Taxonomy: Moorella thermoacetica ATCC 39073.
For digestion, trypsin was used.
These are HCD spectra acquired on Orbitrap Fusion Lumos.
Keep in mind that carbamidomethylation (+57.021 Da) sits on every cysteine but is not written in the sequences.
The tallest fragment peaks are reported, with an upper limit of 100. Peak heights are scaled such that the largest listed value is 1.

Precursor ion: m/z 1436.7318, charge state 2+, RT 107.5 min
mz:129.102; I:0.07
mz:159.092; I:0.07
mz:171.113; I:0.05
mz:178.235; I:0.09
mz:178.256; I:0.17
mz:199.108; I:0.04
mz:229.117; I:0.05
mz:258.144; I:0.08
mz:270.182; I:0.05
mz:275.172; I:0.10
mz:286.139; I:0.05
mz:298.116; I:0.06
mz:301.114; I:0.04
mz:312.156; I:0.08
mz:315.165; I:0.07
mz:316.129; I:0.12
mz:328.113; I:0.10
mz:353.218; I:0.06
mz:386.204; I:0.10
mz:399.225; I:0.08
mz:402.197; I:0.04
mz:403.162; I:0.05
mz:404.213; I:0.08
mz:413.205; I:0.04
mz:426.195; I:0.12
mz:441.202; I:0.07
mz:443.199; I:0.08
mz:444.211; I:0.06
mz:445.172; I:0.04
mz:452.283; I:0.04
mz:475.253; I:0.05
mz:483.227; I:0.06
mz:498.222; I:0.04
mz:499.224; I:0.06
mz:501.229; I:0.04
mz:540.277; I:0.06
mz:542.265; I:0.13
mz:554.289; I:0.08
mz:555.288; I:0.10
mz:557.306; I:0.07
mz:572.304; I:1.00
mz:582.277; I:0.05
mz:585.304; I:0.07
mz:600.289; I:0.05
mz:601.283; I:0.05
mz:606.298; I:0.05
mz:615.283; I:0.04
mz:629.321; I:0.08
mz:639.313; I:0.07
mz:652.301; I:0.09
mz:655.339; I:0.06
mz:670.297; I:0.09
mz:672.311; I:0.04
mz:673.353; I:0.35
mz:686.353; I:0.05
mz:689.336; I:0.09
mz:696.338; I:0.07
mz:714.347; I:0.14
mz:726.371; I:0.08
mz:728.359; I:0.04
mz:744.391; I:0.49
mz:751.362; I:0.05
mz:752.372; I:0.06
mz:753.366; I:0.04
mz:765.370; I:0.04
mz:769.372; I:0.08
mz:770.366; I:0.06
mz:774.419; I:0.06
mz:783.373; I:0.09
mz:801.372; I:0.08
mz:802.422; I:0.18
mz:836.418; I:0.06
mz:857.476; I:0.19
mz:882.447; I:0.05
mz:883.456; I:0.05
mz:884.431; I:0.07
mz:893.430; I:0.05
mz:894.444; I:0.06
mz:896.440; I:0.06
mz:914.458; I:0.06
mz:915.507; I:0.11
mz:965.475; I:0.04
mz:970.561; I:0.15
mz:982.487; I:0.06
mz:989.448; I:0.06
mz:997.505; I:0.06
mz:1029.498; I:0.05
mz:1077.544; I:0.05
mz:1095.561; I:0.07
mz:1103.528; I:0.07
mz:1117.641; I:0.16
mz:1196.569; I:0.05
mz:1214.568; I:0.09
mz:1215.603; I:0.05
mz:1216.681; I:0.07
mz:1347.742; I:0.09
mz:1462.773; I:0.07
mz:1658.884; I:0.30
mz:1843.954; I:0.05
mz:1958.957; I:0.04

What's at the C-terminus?
K = lysine.

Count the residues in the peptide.
26 residues in total.

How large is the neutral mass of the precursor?
From (m/z − 1.00728) × 2 we get 2871.449 Da.

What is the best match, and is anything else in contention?
1. LGVEWESLDGQPVDMVFLIATPAEQK, confident, 99%

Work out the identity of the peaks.
- 129.10: y1-H2O
- 159.09: imm(W)
- 171.11: b2
- 199.11: int TP
- 229.12: int VE
- 258.14: y2-NH3
- 270.18: b3
- 275.17: y2
- 286.14: int GVE
- 301.11: int DGQ
- 312.16: int PVD
- 316.13: int EW
- 386.20: y3-H2O
- 399.23: b4
- 403.16: int WES
- 404.21: y3
- 443.20: int PVDM
- 445.17: int EWE
- 475.25: y4
- 542.27: int PVDMV
- 554.29: y5-H2O
- 555.29: y5-NH3
- 557.31: a5
- 572.30: y5
- 585.30: b5
- 655.34: y6-H2O
- 673.35: y6
- 686.35: a6
- 689.34: int PVDMVF
- 696.34: b6-H2O
- 714.35: b6
- 726.37: y7-H2O
- 744.39: y7
- 783.37: b7-H2O
- 801.37: b7
- 857.48: y8
- 896.44: b8-H2O
- 914.46: b8
- 970.56: y9
- 1029.50: b9
- 1117.64: y10
- 1196.57: b11-H2O
- 1214.57: b11
- 1216.68: y11
- 1347.74: y12
- 1462.77: y13
- 1658.88: y15
- 1843.95: y17

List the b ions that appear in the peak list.
b2, b3, b4, b5, b6, b7, b8, b9 and b11.

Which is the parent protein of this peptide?
PTS system IIA component, Fru family (Moth_0014, Q2RMI5), residues 85 to 110.

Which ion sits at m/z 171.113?
The ion b2 accounts for m/z 171.113: the first 2 residues (LG), charge 1+.